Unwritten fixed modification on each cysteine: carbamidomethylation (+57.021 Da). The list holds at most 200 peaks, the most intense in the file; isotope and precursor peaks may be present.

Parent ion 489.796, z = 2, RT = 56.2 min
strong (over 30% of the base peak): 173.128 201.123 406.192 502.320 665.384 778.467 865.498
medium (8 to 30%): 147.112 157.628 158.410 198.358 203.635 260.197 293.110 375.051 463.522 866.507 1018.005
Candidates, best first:
  LSLYELLK	almost certain
Mods: none | Calculated mass: 977.5797 Da | Explained intensity: 71% | Backbone bonds with an ion: 6 of 7 | From protein: Cell surface receptor daf-4 (daf-4, P50488) | Location: 391-398 | Organism: Caenorhabditis elegans | Neutral mass: 977.577 Da
Ion assignments:
y1: 147.112
a2: 173.128
b2: 201.123
y2: 260.197
internal YE: 293.110
y4: 502.320
y5: 665.384
y6: 778.467
y7: 865.498
y7 isotope: 866.507

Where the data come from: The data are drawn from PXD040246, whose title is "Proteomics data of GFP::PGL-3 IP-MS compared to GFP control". Material from Caenorhabditis elegans was analysed. Sample details: material: embryos; treatment: heat stress (26 °C); extract: GFP-Trap immunoprecipitation. The peptides result from digestion with trypsin. Recorded with HCD fragmentation (instrument: Orbitrap Exploris 480).